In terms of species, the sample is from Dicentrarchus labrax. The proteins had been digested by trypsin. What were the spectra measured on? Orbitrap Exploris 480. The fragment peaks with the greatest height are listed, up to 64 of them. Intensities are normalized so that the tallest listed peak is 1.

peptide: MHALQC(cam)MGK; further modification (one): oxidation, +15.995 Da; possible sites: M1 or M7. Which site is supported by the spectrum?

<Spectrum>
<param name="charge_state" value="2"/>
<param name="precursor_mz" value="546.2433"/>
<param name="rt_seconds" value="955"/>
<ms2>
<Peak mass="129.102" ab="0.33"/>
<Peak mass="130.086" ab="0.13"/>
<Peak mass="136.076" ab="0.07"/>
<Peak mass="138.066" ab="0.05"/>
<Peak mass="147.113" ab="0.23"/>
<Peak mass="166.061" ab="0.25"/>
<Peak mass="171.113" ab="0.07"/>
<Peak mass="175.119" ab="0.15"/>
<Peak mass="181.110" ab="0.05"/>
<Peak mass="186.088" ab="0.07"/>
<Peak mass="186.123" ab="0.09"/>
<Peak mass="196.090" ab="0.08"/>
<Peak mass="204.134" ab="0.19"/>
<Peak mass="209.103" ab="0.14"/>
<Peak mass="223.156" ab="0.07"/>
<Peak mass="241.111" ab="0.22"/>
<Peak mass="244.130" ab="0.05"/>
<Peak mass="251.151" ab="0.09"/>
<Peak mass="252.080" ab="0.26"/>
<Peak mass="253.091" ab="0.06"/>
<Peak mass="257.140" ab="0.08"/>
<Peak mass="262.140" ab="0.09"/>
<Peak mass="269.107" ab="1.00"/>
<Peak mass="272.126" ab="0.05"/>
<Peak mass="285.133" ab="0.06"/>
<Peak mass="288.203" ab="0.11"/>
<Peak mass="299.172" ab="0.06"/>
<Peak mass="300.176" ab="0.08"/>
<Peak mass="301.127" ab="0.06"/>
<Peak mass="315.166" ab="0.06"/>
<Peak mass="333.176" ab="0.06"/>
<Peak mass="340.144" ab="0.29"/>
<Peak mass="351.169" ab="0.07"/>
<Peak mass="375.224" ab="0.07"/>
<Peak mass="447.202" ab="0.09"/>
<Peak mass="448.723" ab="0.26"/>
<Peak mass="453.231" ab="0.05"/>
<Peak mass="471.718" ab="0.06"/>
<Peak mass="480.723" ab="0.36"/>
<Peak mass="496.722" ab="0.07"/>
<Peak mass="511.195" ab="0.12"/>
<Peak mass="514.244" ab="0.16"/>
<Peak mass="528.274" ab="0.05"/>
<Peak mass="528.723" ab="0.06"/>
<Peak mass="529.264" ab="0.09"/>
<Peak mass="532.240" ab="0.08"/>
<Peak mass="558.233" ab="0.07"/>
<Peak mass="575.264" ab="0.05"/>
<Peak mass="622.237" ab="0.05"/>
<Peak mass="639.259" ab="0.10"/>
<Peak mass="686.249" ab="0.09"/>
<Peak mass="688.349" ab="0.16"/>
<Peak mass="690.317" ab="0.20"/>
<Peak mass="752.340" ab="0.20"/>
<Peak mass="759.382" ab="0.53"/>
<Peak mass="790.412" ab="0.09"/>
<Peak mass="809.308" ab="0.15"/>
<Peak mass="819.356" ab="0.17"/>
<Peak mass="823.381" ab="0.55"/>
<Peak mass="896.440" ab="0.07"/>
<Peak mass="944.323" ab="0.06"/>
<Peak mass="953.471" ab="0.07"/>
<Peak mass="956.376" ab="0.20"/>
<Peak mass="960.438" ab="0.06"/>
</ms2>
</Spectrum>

M7 bears the modification, and the peptide is MHALQC(cam)M(ox)GK. The modification must be on M7, not on M1, to fit b2 at 269.107, y8(2+) at 480.723 and y7 at 823.381.

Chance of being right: 99%
Peaks accounted for: 269.107 b2, 823.381 y7, 759.382 y7-CH4SO, 480.723 y8(2+), 129.102 y1-H2O, 340.144 b3, 448.723 y8-CH4SO(2+), 147.113 y1, 241.111 a2, 752.340 y6, 204.134 y2, 514.244 precursor-CH4SO(2+), 688.349 y6-CH4SO, 130.086 y1-NH3, 511.195 y4, 639.259 y5, 447.202 y4-CH4SO, 186.123 y2-H2O, 351.169 y3, 896.440 y8-CH4SO, 960.438 y8, 575.264 y5-CH4SO, 453.231 b4, 622.237 y5-NH3